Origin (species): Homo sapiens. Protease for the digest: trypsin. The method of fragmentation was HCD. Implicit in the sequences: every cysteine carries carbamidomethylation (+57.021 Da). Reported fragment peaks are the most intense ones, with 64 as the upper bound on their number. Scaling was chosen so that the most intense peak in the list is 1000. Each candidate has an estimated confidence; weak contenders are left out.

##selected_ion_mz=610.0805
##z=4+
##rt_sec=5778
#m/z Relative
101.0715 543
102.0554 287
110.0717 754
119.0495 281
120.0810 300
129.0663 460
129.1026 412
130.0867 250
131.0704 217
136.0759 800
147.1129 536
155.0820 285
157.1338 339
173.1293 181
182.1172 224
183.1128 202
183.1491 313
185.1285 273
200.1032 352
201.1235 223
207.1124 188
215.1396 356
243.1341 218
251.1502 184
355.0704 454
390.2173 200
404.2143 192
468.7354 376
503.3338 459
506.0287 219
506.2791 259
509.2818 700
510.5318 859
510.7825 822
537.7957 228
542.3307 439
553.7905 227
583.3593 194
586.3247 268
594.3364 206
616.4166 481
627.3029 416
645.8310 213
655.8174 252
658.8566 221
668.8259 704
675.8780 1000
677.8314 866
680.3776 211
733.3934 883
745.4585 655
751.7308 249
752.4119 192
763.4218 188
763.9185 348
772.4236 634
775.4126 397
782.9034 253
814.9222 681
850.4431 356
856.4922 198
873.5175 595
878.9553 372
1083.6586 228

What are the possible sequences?
IAQGRSGHELGM(ox)TPLQELSLRK (0.99)

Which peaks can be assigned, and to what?
147.1129 y1+ | 503.3338 y4+ | 616.4166 y5+ | 745.4585 y6+ | 873.5175 y7+ | 1083.6586 y9+ | 542.3307 y9++ | 751.7308 y20+++ | 775.4126 y21+++ | 185.1285 b2+ | 404.2143 b8++ | 468.7354 b9++ | 553.7905 b11++ | 627.3029 b12++ | 677.8314 b13++ | 782.9034 b15++ | 129.1026 y1-H2O+ | 130.0867 y1-NH3+ | 856.4922 y7-NH3+ | 509.2818 b5-NH3+ | 668.8259 b13-H2O++ | 157.1338 a2+ | 101.0715 Q immonium | 102.0554 E immonium | 110.0717 H immonium

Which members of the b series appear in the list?
b2, b8, b9, b11, b12, b13 and b15.